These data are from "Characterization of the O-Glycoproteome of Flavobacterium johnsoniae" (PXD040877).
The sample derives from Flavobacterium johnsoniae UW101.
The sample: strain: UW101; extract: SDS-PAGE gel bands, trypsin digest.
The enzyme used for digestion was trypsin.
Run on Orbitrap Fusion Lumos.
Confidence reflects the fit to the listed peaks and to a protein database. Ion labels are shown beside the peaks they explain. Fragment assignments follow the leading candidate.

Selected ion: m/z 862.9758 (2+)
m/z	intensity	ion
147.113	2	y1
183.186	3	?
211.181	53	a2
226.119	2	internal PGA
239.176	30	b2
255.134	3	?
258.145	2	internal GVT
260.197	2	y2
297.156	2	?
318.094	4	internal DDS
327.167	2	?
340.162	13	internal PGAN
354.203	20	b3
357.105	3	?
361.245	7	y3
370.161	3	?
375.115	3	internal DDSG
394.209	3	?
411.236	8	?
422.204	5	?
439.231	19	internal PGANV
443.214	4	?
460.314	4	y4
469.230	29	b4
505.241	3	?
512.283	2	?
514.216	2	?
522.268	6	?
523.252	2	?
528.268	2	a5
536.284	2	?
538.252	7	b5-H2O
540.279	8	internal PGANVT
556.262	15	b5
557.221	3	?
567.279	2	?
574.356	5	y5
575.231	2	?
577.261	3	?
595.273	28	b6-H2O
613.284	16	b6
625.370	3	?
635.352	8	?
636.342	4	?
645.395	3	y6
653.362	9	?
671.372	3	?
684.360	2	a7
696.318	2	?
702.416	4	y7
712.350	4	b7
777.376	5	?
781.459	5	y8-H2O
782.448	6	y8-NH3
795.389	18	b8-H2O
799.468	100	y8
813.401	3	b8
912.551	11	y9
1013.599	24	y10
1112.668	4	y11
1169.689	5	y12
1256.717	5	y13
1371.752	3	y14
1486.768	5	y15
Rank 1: (+26)-VLDDSGVTIPGANVTLK (confidence 90%)
Mods: an acetaldehyde adduct on the N-terminus | Monoisotopic mass: 1723.9356 Da | Precursor mass error: +0.8 ppm | Intensity explained: 83% | Bonds covered: 15 of 16 | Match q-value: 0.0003 | Measured neutral mass: 1723.937 Da